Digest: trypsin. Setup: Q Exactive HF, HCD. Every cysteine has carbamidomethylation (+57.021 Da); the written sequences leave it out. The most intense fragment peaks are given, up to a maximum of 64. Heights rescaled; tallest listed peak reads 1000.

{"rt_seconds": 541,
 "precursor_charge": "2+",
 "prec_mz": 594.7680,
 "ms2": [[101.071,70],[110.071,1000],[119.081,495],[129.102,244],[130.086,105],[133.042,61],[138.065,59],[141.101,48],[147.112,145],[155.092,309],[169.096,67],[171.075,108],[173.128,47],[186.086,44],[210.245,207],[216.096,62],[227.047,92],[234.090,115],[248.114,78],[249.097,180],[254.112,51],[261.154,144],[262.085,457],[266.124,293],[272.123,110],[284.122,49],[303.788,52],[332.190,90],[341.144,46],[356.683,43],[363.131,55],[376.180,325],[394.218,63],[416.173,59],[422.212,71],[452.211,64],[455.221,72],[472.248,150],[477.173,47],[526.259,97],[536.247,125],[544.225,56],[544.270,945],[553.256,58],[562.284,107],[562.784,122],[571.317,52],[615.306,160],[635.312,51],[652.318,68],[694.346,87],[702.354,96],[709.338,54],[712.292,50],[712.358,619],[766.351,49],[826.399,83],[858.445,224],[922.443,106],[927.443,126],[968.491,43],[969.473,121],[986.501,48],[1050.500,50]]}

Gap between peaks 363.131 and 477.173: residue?
The gap comes to 114.042. The residue that fits is asparagine (N), residue mass 114.043.

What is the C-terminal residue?
It is lysine (K).

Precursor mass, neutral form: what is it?
(m/z − 1.00728) × 2 = 1187.521 Da.

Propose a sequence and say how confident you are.
TCTNPAPAN[+0.9840]GGK (firm, 99%)

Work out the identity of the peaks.
y6	544.27
y8	712.36
b2	262.09
y4	376.18
y1-H2O	129.10
y7	615.31
y1	147.11
y3	261.15
y10	927.44
a2	234.09
y1-NH3	130.09
y9	826.40
y10-H2O(2+)	455.22
internal PAPAN[+0.9840]	452.21
C(cam) immonium	133.04
b3	363.13
internal PAN[+0.9840]	284.12
b4	477.17
internal PAN[+0.9840]G	341.14
y8(2+)	356.68

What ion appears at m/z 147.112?
At m/z 147.112 the ion is y1, which denotes the last residue (K), charge 1+.

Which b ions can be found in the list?
b2, b3 and b4.

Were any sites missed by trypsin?
It has none.

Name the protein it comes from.
Uncharacterized protein LOC116297111 (LOC116297111, A0A6P8I911, Actinia tenebrosa), residues 851 to 862; it is shared, with other genes numbering 4.